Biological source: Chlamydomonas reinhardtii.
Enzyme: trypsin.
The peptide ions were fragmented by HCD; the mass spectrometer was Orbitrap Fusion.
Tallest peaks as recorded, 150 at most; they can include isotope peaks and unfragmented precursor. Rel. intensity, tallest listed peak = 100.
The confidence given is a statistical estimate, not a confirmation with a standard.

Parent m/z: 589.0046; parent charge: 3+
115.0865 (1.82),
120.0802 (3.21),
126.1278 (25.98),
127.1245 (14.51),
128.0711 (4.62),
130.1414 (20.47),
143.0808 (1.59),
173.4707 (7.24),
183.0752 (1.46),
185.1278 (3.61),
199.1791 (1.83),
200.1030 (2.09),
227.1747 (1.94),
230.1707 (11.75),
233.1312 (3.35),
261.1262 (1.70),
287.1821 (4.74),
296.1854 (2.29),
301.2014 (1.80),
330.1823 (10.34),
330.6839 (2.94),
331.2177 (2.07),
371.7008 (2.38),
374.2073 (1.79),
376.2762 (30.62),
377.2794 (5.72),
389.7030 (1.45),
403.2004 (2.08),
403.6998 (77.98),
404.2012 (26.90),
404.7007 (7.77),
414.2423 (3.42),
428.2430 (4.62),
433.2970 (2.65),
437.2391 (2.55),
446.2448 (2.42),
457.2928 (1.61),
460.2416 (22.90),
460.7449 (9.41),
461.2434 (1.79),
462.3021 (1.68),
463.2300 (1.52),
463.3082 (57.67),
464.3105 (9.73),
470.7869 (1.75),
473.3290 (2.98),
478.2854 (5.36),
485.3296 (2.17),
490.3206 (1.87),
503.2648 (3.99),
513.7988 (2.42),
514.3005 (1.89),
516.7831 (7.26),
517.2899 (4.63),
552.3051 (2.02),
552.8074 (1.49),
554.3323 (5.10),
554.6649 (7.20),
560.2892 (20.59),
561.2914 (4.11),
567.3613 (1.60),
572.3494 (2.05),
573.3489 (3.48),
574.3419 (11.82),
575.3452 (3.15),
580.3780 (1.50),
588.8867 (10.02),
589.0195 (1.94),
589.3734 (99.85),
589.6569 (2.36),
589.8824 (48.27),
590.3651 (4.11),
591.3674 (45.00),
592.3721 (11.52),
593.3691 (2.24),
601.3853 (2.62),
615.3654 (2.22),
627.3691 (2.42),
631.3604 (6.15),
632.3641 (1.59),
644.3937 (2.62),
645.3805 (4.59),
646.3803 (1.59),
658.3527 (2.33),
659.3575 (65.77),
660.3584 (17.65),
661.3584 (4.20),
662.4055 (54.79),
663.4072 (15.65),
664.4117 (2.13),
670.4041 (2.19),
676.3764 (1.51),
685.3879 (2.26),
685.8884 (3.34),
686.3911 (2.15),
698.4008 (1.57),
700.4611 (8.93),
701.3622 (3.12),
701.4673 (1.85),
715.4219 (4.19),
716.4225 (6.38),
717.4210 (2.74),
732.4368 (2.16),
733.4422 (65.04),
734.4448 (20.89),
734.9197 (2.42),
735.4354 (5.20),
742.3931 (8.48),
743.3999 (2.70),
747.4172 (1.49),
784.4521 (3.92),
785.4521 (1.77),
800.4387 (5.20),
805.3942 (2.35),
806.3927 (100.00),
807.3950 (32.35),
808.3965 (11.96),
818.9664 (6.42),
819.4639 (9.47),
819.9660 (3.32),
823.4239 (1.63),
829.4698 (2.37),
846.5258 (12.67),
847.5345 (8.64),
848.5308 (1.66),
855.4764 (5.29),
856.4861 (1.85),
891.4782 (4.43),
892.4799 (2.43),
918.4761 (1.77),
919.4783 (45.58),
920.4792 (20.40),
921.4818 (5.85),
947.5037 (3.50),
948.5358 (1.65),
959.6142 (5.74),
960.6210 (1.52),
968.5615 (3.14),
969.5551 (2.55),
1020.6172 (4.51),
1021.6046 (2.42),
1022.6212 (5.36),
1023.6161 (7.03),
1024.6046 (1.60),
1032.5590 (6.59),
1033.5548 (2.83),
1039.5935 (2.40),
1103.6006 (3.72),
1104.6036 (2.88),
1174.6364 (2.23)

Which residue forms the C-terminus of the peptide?
K (lysine).

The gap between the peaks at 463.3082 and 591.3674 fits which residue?
The step is 128.0592; glutamine (Q) has residue mass 128.0586 and matches it.

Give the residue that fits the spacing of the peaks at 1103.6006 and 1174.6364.
The gap comes to 71.0358. The residue that fits is alanine (A), residue mass 71.0371.

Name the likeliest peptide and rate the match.
(tmt)-DSAGVM(ox)ILAAQSK(tmt)
Chance of being right: 99%

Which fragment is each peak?
376.2762 (y1), 463.3082 (y2), 591.3674 (y3), 296.1854 (y3 2+), 662.4055 (y4), 733.4422 (y5), 846.5258 (y6), 959.6142 (y7), 503.2648 (b3), 560.2892 (b4), 659.3575 (b5), 806.3927 (b6), 919.4783 (b7), 1032.5590 (b8), 1103.6006 (b9), 1174.6364 (b10), 574.3419 (y3-NH3), 287.1821 (y3-H2O 2+), 644.3937 (y4-H2O), 645.3805 (y4-NH3), 716.4225 (y5-NH3), 742.3931 (b6-CH4SO), 855.4764 (b7-CH4SO), 968.5615 (b8-CH4SO), 1039.5935 (b9-CH4SO), 631.3604 (a5), 891.4782 (a7), 115.0865 (internal AA-CO), 143.0808 (internal AA), 185.1278 (internal LA), 199.1791 (internal IL-CO), 200.1030 (internal AQ), 227.1747 (internal IL), 233.1312 (internal M(ox)I-CO), 261.1262 (internal M(ox)I), 230.1707 (tag ion), 126.1278 (reporter ion), 127.1245 (reporter ion), 130.1414 (reporter ion), 377.2794 (y1 isotope), 464.3105 (y2 isotope), 561.2914 (b4 isotope), 575.3452 (y3-NH3 isotope), 592.3721 (y3 isotope), 632.3641 (a5 isotope), 646.3803 (y4-NH3 isotope), 660.3584 (b5 isotope), 661.3584 (b5 2nd isotope), 663.4072 (y4 isotope), 664.4117 (y4 2nd isotope), 717.4210 (y5-NH3 isotope), 734.4448 (y5 isotope), 743.3999 (b6-CH4SO isotope), 807.3950 (b6 isotope), 808.3965 (b6 2nd isotope), 847.5345 (y6 isotope), 848.5308 (y6 2nd isotope), 856.4861 (b7-CH4SO isotope), 892.4799 (a7 isotope), 920.4792 (b7 isotope), 921.4818 (b7 2nd isotope), 960.6210 (y7 isotope), 1033.5548 (b8 isotope), 1104.6036 (b9 isotope)